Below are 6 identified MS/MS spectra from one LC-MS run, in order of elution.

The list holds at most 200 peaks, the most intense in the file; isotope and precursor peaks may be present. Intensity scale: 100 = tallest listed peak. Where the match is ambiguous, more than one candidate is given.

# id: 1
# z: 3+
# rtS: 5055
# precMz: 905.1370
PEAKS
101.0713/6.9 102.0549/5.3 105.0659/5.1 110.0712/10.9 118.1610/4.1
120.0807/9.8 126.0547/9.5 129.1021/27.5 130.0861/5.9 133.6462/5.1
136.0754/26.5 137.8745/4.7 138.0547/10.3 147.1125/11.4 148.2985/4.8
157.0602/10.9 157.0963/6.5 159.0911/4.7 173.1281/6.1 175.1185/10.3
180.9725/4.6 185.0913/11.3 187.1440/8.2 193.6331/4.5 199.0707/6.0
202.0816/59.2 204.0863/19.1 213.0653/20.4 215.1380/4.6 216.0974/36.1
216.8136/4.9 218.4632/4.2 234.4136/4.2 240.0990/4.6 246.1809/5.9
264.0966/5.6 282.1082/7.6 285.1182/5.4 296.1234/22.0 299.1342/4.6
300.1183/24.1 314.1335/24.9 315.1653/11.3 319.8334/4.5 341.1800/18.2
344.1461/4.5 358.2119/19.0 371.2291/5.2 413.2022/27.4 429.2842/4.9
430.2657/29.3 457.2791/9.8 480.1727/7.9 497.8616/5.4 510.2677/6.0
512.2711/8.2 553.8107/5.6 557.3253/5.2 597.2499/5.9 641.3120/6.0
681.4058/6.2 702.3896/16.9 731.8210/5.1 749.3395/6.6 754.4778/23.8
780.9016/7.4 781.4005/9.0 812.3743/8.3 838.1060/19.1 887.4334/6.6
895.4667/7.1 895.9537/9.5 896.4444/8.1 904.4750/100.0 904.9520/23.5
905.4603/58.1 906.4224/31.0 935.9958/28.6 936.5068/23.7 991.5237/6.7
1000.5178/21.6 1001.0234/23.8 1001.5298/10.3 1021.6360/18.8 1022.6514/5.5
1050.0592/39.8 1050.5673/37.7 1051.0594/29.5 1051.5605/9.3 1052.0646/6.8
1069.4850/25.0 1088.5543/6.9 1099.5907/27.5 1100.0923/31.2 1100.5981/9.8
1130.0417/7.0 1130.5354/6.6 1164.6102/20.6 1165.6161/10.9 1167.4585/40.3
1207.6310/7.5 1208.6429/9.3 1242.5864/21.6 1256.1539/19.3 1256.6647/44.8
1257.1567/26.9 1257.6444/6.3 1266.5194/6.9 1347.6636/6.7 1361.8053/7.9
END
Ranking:
1) SNPSEVVEFTTC[+57.0215]PDKPGIPVKPSVK via the M+1 peak, strong, 90%
Bonds covered: 12 of 24
Source protein: Fibronectin type-III domain-containing protein 3A (FNDC3A, Q9Y2H6)
Protein's organism: Homo sapiens
Explained peaks:
* 147.1125 = y1+
* 246.1809 = y2+
* 430.2657 = y4+
* 754.4778 = y7+
* 1021.6360 = y10+
* 1361.8053 = y13+
* 681.4058 = y13++
* 935.9958 = y17++
* 1000.5178 = y18++
* 1050.0592 = y19++
* 1099.5907 = y20++
* 1207.6310 = y22++
* 1256.1539 = y23++
* 202.0816 = b2+
* 299.1342 = b3+
* 129.1021 = y1-H2O+
* 130.0861 = y1-NH3+
* 991.5237 = y18-H2O++
* 282.1082 = b3-NH3+
* 597.2499 = b6-NH3+
* 296.1234 = int(PSE-H2O)
* 314.1335 = int(PSE)
* 341.1800 = int(PDK)
* 413.2022 = int(PSEV)
* 512.2711 = int(PSEVV)
* 641.3120 = int(PSEVVE)
* 102.0549 = imm. E
* 120.0807 = imm. F
* 1001.0234 = y18++ iso1
* 1001.5298 = y18++ iso2
* 1050.5673 = y19++ iso1
* 1100.0923 = y20++ iso1
* 1100.5981 = y20++ iso2
* 1256.6647 = y23++ iso1
* 1257.1567 = y23++ iso2

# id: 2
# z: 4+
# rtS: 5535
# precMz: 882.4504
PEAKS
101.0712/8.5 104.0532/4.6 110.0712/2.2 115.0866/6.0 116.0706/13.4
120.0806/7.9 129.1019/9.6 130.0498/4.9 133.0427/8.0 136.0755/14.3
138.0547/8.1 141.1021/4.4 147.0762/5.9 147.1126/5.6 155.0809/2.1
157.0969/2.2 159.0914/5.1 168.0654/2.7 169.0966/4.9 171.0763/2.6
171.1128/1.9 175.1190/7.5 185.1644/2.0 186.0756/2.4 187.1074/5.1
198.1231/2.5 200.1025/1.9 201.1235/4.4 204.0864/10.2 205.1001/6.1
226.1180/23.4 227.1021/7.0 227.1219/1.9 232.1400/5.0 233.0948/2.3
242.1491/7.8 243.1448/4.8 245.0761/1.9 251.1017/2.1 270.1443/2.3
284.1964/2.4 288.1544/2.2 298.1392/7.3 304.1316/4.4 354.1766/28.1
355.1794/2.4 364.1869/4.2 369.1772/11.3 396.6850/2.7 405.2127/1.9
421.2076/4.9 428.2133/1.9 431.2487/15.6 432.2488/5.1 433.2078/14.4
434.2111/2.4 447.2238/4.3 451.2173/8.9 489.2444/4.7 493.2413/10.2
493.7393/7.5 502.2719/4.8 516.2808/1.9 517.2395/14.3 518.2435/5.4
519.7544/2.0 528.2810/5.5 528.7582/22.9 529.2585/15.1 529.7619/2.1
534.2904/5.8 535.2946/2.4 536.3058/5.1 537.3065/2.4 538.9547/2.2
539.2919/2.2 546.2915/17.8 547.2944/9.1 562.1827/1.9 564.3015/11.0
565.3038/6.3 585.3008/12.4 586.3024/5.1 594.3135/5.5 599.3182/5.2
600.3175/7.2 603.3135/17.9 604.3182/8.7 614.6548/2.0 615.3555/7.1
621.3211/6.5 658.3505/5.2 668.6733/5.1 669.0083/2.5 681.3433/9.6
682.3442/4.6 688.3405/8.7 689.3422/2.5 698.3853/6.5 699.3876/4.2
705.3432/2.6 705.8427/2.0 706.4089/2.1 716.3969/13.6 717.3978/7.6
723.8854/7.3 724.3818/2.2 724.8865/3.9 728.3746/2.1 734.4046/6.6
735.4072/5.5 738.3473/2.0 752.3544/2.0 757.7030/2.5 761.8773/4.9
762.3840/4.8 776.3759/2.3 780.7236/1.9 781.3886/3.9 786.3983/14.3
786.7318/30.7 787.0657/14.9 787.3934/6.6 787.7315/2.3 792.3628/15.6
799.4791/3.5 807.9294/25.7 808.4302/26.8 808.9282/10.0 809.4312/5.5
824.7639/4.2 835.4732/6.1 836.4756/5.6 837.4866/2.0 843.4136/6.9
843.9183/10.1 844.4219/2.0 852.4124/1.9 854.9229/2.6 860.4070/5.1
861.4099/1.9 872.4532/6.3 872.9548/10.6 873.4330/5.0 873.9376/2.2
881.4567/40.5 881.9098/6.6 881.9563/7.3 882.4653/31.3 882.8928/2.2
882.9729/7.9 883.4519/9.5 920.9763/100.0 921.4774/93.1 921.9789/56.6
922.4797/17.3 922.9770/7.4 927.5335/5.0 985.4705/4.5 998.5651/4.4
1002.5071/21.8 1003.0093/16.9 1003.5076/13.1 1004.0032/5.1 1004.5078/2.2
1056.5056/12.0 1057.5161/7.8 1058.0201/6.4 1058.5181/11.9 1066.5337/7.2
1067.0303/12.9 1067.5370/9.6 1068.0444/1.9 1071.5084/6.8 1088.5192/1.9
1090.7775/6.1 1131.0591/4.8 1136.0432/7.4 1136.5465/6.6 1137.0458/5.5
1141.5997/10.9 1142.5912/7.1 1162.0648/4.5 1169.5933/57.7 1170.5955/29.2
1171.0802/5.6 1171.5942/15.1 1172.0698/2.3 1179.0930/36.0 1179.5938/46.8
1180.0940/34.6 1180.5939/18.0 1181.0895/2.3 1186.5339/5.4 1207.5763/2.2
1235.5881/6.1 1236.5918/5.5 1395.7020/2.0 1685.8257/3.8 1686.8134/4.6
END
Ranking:
1) SFREPAPAEALPQQYPEPAPAALC[+57.0215]GPPPRAPSR via the M+1 peak, strong, 90%
Bonds covered: 11 of 32
Source protein: Interferon regulatory factor 2-binding protein 1 (IRF2BP1, Q8IU81)
Protein's organism: Homo sapiens
Explained peaks:
* 175.1190 = y1+
* 723.8854 = y14++
* 807.9294 = y16++
* 538.9547 = y16+++
* 872.4532 = y17++
* 920.9763 = y18++
* 1002.5071 = y19++
* 668.6733 = y19+++
* 1066.5337 = y20++
* 1179.0930 = y22++
* 786.3983 = y22+++
* 688.3405 = b6+
* 985.4705 = b9+
* 493.2413 = b9++
* 1056.5056 = b10+
* 528.7582 = b10++
* 1169.5933 = b11+
* 585.3008 = b11++
* 1685.8257 = b15+
* 843.4136 = b15++
* 519.7544 = b10-H2O++
* 1141.5997 = a11+
* 298.1392 = int(EPA)
* 354.1766 = int(PQQ)
* 369.1772 = int(APAE)
* 517.2395 = int(PQQY)
* 101.0712 = imm. Q
* 120.0806 = imm. F
* 133.0427 = imm. C(cam)
* 136.0755 = imm. Y
* 355.1794 = int(PQQ) iso1
* 493.7393 = b9++ iso1
* 518.2435 = int(PQQY) iso1
* 529.2585 = b10++ iso1
* 529.7619 = b10++ iso2
* 539.2919 = y16+++ iso1
* 669.0083 = y19+++ iso1
* 689.3422 = b6+ iso1
* 724.3818 = y14++ iso1
* 724.8865 = y14++ iso2
* 786.7318 = y22+++ iso1
* 787.0657 = y22+++ iso2
* 787.3934 = y22+++ iso3
* 808.4302 = y16++ iso1
* 808.9282 = y16++ iso2
* 809.4312 = y16++ iso3
* 843.9183 = b15++ iso1
* 844.4219 = b15++ iso2
* 872.9548 = y17++ iso1
* 921.4774 = y18++ iso1
* 921.9789 = y18++ iso2
* 922.4797 = y18++ iso3
* 1003.0093 = y19++ iso1
* 1003.5076 = y19++ iso2
* 1004.0032 = y19++ iso3
* 1057.5161 = b10+ iso1
* 1067.0303 = y20++ iso1
* 1067.5370 = y20++ iso2
* 1068.0444 = y20++ iso3
* 1170.5955 = b11+ iso1
* 1171.5942 = b11+ iso2
* 1179.5938 = y22++ iso1
* 1180.0940 = y22++ iso2
* 1180.5939 = y22++ iso3

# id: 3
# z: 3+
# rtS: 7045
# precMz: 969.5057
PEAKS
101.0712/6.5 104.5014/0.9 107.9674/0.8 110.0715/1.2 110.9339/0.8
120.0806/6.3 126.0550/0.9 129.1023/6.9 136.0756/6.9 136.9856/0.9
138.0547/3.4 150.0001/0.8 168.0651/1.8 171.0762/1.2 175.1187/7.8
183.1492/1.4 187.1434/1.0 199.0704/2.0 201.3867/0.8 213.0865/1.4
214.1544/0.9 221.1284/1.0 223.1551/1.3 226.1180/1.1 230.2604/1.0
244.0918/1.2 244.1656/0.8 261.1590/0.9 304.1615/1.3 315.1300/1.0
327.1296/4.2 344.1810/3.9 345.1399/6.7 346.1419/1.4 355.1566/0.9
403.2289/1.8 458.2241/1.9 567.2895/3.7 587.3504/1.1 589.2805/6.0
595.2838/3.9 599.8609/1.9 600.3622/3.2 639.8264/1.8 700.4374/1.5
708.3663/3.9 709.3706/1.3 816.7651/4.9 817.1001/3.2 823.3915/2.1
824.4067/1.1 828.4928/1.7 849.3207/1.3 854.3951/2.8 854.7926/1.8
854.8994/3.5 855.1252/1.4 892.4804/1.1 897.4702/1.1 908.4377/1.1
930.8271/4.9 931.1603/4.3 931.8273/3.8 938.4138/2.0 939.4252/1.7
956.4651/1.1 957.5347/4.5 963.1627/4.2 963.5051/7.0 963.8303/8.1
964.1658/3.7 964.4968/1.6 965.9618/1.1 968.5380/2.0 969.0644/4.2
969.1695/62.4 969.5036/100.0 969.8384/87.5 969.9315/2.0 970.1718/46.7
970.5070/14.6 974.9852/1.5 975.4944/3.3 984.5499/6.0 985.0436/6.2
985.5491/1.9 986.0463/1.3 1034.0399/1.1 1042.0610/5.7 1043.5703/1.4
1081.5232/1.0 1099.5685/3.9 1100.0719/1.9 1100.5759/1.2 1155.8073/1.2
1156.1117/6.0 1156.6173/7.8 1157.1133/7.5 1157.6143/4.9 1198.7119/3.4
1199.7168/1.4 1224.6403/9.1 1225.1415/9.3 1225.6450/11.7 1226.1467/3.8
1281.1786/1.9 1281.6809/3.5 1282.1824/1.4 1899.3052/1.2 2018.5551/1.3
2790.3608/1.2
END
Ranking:
1) DTQLHLDDALRGQEDLKEQLAIVER via the M+1 peak, strong, 90%
Bonds covered: 17 of 24
Source protein: Myosin-3 (MYH3, P11055)
Protein's organism: Homo sapiens
Explained peaks:
* 175.1187 = y1+
* 304.1615 = y2+
* 403.2289 = y3+
* 587.3504 = y5+
* 700.4374 = y6+
* 828.4928 = y7+
* 957.5347 = y8+
* 1198.7119 = y10+
* 599.8609 = y10++
* 892.4804 = y15++
* 984.5499 = y17++
* 1042.0610 = y18++
* 1099.5685 = y19++
* 1156.1117 = y20++
* 1224.6403 = y21++
* 1281.1786 = y22++
* 930.8271 = y24+++
* 345.1399 = b3+
* 458.2241 = b4+
* 595.2838 = b5+
* 708.3663 = b6+
* 823.3915 = b7+
* 938.4138 = b8+
* 639.8264 = b11++
* 854.3951 = b15++
* 974.9852 = b17++
* 199.0704 = b2-H2O+
* 327.1296 = b3-H2O+
* 567.2895 = a5+
* 963.1627 = precursor-H2O+++
* 969.1695 = precursor+++
* 315.1300 = int(GQE)
* 101.0712 = imm. Q
* 110.0715 = imm. H
* 346.1419 = b3+ iso1
* 600.3622 = y10++ iso1
* 709.3706 = b6+ iso1
* 854.8994 = b15++ iso1
* 931.1603 = y24+++ iso1
* 939.4252 = b8+ iso1
* 963.5051 = precursor-H2O+++ iso1
* 969.5036 = precursor+++ iso1
* 969.8384 = precursor+++ iso2
* 970.1718 = precursor+++ iso3
* 975.4944 = b17++ iso1
* 985.0436 = y17++ iso1
* 985.5491 = y17++ iso2
* 986.0463 = y17++ iso3
* 1100.0719 = y19++ iso1
* 1100.5759 = y19++ iso2
* 1156.6173 = y20++ iso1
* 1157.1133 = y20++ iso2
* 1157.6143 = y20++ iso3
* 1199.7168 = y10+ iso1
* 1225.1415 = y21++ iso1
* 1225.6450 = y21++ iso2
* 1226.1467 = y21++ iso3
* 1281.6809 = y22++ iso1
* 1282.1824 = y22++ iso2

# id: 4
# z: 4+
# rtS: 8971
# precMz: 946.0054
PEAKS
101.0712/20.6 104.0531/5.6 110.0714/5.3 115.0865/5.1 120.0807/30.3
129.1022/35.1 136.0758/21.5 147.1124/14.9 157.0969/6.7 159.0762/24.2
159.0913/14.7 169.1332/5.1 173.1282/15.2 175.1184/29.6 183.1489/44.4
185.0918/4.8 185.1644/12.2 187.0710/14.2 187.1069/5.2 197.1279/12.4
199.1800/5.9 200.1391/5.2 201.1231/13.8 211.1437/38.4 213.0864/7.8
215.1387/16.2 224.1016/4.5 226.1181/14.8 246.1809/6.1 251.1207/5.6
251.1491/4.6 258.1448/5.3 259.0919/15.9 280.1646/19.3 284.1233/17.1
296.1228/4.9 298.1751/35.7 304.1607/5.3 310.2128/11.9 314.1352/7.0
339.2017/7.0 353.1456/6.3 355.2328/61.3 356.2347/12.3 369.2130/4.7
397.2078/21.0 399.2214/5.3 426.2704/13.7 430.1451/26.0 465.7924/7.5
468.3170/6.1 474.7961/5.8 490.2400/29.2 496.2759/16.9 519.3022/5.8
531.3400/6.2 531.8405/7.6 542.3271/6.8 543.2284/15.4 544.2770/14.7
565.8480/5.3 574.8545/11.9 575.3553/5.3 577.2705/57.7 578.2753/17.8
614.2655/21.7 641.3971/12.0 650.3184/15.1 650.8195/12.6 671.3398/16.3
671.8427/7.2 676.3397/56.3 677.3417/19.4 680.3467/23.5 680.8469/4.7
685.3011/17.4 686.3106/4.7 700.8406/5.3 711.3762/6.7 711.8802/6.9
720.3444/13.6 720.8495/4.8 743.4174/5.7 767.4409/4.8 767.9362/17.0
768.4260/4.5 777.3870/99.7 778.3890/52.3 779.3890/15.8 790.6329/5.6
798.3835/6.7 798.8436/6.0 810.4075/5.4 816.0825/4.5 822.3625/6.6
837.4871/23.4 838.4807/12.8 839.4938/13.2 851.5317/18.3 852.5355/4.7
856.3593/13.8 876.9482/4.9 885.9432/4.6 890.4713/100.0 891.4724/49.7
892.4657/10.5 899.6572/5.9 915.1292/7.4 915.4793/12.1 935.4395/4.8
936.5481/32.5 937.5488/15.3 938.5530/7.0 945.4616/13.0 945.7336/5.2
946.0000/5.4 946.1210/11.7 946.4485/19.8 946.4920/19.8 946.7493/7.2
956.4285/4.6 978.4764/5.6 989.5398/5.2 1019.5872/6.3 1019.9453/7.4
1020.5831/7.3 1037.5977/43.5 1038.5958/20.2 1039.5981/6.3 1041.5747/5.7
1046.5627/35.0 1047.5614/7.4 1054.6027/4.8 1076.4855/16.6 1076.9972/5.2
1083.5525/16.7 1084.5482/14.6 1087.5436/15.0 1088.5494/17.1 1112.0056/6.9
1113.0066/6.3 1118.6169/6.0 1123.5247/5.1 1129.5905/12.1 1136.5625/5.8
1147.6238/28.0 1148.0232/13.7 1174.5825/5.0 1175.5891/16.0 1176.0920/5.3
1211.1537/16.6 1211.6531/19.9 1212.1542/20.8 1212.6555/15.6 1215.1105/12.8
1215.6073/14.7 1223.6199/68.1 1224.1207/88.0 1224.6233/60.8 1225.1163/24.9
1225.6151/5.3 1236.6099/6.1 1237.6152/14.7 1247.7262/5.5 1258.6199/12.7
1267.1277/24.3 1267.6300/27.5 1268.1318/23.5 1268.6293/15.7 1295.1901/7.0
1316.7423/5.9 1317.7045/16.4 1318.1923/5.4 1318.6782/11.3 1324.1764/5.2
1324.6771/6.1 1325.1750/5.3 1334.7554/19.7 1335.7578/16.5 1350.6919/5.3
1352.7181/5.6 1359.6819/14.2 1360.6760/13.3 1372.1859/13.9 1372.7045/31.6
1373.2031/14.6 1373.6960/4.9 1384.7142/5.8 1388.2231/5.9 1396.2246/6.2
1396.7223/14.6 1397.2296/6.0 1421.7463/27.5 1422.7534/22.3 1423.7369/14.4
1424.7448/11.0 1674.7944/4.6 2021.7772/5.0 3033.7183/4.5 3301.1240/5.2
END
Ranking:
1) DAPIVNKVVTPLSPPTNLHLEANPDTGVLTVSWER via the M+1 peak, strong, 90%
Bonds covered: 20 of 34
Source protein: Fibronectin (FN1, P02751)
Protein's organism: Homo sapiens
Explained peaks:
* 175.1184 = y1+
* 304.1607 = y2+
* 490.2400 = y3+
* 577.2705 = y4+
* 676.3397 = y5+
* 777.3870 = y6+
* 890.4713 = y7+
* 989.5398 = y8+
* 1046.5627 = y9+
* 1359.6819 = y12+
* 680.3467 = y12++
* 1223.6199 = y22++
* 816.0825 = y22+++
* 1267.1277 = y23++
* 915.1292 = y25+++
* 187.0710 = b2+
* 284.1233 = b3+
* 397.2078 = b4+
* 496.2759 = b5+
* 837.4871 = b8+
* 936.5481 = b9+
* 1037.5977 = b10+
* 519.3022 = b10++
* 1247.7262 = b12+
* 1334.7554 = b13+
* 1118.6169 = b21++
* 1211.1537 = b23++
* 1396.2246 = b27++
* 1129.5905 = y10-H2O+
* 671.3398 = y12-H2O++
* 1215.1105 = y22-NH3++
* 1258.6199 = y23-NH3++
* 1019.5872 = b10-H2O+
* 1316.7423 = b13-H2O+
* 159.0762 = a2+
* 369.2130 = a4+
* 129.1022 = int(GV-CO)
* 157.0969 = int(GV)
* 173.1282 = int(VT-CO)
* 183.1489 = int(PI-CO)
* 185.0918 = int(SP)
* 187.1069 = int(VS)
* 197.1279 = int(LT-H2O)
* 201.1231 = int(VT)
* 211.1437 = int(PI)
* 213.0864 = int(PD)
* 215.1387 = int(LT)
* 251.1491 = int(LH)
* 258.1448 = int(TGV)
* 280.1646 = int(VTP-H2O)
* 296.1228 = int(PDT-H2O)
* 298.1751 = int(VTP)
* 310.2128 = int(PIV)
* 314.1352 = int(PDT)
* 399.2214 = int(TPLS)
* 110.0714 = imm. H
* 159.0913 = imm. W
* 578.2753 = y4+ iso1
* 671.8427 = y12-H2O++ iso1
* 677.3417 = y5+ iso1
* 680.8469 = y12++ iso1
* 778.3890 = y6+ iso1
* 779.3890 = y6+ iso2
* 891.4724 = y7+ iso1
* 937.5488 = b9+ iso1
* 938.5530 = b9+ iso2
* 1020.5831 = b10-H2O+ iso1
* 1038.5958 = b10+ iso1
* 1039.5981 = b10+ iso2
* 1047.5614 = y9+ iso1
* 1211.6531 = b23++ iso1
* 1212.1542 = b23++ iso2
* 1212.6555 = b23++ iso3
* 1215.6073 = y22-NH3++ iso1
* 1224.1207 = y22++ iso1
* 1224.6233 = y22++ iso2
* 1225.1163 = y22++ iso3
* 1267.6300 = y23++ iso1
* 1268.1318 = y23++ iso2
* 1268.6293 = y23++ iso3
* 1335.7578 = b13+ iso1
* 1360.6760 = y12+ iso1
* 1396.7223 = b27++ iso1
* 1397.2296 = b27++ iso2

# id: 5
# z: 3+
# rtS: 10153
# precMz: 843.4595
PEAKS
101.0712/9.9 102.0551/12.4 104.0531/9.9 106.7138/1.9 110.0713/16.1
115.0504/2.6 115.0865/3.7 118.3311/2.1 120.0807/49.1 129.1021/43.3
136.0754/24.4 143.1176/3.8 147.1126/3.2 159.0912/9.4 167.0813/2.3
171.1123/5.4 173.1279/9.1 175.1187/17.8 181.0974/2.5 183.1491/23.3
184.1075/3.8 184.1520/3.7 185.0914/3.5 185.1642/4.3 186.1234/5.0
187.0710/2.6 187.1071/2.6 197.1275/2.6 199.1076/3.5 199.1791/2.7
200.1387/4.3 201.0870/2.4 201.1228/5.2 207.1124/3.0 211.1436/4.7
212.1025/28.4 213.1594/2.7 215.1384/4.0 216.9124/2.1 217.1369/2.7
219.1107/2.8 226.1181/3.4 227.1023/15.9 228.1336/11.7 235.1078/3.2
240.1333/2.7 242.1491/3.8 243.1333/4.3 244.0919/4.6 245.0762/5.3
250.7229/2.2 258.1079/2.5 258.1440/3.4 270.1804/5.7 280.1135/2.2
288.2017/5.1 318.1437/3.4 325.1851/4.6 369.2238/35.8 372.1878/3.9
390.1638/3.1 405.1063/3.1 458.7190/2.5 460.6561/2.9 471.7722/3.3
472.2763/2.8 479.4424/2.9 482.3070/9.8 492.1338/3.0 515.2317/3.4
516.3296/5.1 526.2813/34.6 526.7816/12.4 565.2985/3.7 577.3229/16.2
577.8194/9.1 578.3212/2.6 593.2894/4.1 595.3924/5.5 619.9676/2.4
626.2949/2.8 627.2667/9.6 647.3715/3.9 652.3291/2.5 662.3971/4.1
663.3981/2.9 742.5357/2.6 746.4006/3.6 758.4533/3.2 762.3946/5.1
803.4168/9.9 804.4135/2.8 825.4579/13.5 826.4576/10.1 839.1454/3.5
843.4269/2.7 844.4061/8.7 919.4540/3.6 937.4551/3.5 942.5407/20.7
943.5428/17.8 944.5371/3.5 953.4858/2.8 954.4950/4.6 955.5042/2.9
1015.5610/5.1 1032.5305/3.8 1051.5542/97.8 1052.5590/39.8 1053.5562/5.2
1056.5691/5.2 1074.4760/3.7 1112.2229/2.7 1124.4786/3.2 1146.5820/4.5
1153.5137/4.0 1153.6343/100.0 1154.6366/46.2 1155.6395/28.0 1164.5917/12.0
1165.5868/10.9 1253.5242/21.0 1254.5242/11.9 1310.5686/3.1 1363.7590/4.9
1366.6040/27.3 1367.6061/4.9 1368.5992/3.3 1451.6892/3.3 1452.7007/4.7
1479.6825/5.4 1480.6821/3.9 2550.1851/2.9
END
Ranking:
1) FSTSGLSISGLNPLPNPSYLLPPR via the M+1 peak, strong, 90%
Bonds covered: 12 of 23
Source protein: Alpha-internexin (INA, Q16352)
Protein's organism: Homo sapiens
Explained peaks:
* 175.1187 = y1+
* 369.2238 = y3+
* 482.3070 = y4+
* 595.3924 = y5+
* 758.4533 = y6+
* 942.5407 = y8+
* 471.7722 = y8++
* 1056.5691 = y9+
* 1153.6343 = y10+
* 577.3229 = y10++
* 1363.7590 = y12+
* 235.1078 = b2+
* 593.2894 = b6+
* 937.4551 = b10+
* 1164.5917 = b12+
* 1015.5610 = y19-H2O++
* 318.1437 = b3-H2O+
* 919.4540 = b10-H2O+
* 1032.5305 = b11-H2O+
* 1146.5820 = b12-H2O+
* 207.1124 = a2+
* 565.2985 = a6+
* 240.1333 = int(SGL-H2O)
* 258.1440 = int(SGL)
* 325.1851 = int(LNP)
* 372.1878 = int(SGLN)
* 120.0807 = imm. F
* 136.0754 = imm. Y
* 472.2763 = y8++ iso1
* 577.8194 = y10++ iso1
* 578.3212 = y10++ iso2
* 943.5428 = y8+ iso1
* 1154.6366 = y10+ iso1
* 1155.6395 = y10+ iso2
* 1165.5868 = b12+ iso1

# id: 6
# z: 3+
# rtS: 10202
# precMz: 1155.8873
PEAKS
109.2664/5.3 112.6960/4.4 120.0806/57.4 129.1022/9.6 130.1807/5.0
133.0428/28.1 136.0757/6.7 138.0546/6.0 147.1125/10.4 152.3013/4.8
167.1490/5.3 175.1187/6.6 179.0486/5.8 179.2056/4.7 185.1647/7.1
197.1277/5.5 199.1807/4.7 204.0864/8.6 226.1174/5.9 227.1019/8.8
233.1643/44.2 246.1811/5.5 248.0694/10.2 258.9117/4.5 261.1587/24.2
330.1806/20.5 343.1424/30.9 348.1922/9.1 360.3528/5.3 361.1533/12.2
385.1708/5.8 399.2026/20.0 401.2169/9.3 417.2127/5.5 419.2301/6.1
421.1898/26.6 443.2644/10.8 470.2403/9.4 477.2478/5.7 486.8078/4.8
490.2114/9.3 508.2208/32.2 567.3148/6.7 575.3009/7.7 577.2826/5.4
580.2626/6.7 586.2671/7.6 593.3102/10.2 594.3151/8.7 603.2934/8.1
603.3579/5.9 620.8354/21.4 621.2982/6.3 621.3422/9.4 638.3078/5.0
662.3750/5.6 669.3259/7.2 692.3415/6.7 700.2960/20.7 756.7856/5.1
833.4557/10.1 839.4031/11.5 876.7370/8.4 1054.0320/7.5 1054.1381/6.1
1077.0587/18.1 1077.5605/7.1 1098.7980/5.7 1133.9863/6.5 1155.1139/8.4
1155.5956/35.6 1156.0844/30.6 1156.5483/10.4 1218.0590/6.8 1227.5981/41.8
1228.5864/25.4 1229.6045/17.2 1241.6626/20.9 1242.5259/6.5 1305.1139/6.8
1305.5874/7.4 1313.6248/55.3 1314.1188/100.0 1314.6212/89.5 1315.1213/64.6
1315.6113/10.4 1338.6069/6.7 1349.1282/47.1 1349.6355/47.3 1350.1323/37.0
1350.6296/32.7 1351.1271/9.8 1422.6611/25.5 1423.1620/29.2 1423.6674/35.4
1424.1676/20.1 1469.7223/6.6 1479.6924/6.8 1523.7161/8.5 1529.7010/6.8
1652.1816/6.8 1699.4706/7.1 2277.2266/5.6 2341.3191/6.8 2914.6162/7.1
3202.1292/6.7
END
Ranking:
1) FLC[+57.0215]SLFAPVC[+57.0215]LDDLDETIQPC[+57.0215]HSLC[+57.0215]VQVK via the M+1 peak, strong, 90%
Bonds covered: 10 of 28
Source protein: Secreted frizzled-related protein 2 (SFRP2, Q96HF1)
Protein's organism: Homo sapiens
Explained peaks:
* 147.1125 = y1+
* 246.1811 = y2+
* 833.4557 = y7+
* 1227.5981 = y10+
* 1313.6248 = y22++
* 1349.1282 = y23++
* 1422.6611 = y24++
* 261.1587 = b2+
* 421.1898 = b3+
* 508.2208 = b4+
* 621.2982 = b5+
* 839.4031 = b7+
* 129.1022 = y1-H2O+
* 477.2478 = y8-NH3++
* 1338.6069 = y11-NH3+
* 669.3259 = y11-H2O++
* 1305.1139 = y22-NH3++
* 490.2114 = b4-H2O+
* 603.2934 = b5-H2O+
* 233.1643 = a2+
* 593.3102 = a5+
* 330.1806 = int(SLF-H2O)
* 343.1424 = int(LC[+57.0215]S-H2O)
* 348.1922 = int(SLF)
* 361.1533 = int(LC[+57.0215]S)
* 419.2301 = int(SLFA)
* 470.2403 = int(PVC[+57.0215]L)
* 700.2960 = int(PVC[+57.0215]LDD)
* 120.0806 = imm. F
* 133.0428 = imm. C(cam)
* 594.3151 = a5+ iso1
* 1314.1188 = y22++ iso1
* 1314.6212 = y22++ iso2
* 1315.1213 = y22++ iso3
* 1349.6355 = y23++ iso1
* 1350.1323 = y23++ iso2
* 1350.6296 = y23++ iso3
* 1423.1620 = y24++ iso1
* 1423.6674 = y24++ iso2
* 1424.1676 = y24++ iso3

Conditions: Sample from Homo sapiens. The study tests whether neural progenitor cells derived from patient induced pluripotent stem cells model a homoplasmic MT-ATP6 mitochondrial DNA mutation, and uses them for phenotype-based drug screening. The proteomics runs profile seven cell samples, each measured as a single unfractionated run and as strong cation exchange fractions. Digested with trypsin. The data were collected using HCD fragmentation.